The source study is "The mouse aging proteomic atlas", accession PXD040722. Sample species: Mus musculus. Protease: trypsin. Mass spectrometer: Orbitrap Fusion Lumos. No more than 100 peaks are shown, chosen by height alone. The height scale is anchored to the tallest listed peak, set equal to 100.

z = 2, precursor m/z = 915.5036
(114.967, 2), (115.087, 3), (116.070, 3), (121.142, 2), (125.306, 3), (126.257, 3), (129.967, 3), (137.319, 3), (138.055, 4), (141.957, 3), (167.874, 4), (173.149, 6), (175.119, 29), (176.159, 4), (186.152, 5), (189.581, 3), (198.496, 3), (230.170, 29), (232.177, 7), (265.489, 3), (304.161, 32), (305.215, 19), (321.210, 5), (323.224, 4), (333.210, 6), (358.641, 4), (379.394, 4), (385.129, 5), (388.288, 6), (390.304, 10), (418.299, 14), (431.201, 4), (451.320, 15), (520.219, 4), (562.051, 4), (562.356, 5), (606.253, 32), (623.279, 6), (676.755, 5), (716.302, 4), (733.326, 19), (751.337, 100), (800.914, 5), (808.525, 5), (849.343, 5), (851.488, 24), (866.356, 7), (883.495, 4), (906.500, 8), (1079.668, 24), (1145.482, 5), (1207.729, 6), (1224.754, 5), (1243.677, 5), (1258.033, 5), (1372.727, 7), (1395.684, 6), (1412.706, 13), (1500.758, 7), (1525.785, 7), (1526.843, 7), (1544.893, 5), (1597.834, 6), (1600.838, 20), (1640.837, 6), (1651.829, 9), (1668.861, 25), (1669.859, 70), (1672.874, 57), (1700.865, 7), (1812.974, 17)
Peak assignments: y1 +R at 175.119 | y2 +E at 304.161 | y4 +W[Trp->Kynurenin]E at 623.279 | y5 +Q at 751.337 | y6 +D at 866.356 | y8 +NK[TMTpro] at 1412.706 | b1 +[TMTpro]-L at 418.299 | b4 +NK[TMTpro]D at 1079.668 | b5 +Q at 1207.729 | b7 +W[Trp->Kynurenin]E at 1526.843 | y4-NH3 at 606.253 | y5-H2O at 733.326 | y6-NH3 at 849.343 | y8-NH3 at 1395.684 | a1 at 390.304 | precursor-H2O²⁺ at 906.500 | whole tag at 305.215
Shortlist:
1. [TMTpro]-LNK[TMTpro]DQW[Trp->Kynurenin]EER - fairly confident, 90%
Modifications: a TMTpro tag on the N-terminus, a TMTpro tag on K3 and oxidation to kynurenine on W6
Calculated mass: 1828.9929 Da
Precursor error: -0.1 ppm
Intensity explained: 42%
Backbone bonds with an ion: 6 of 8
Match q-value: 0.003
Precursor neutral mass: 1828.993 Da
Residues whose order the peaks leave open: N2-K3, W6-E7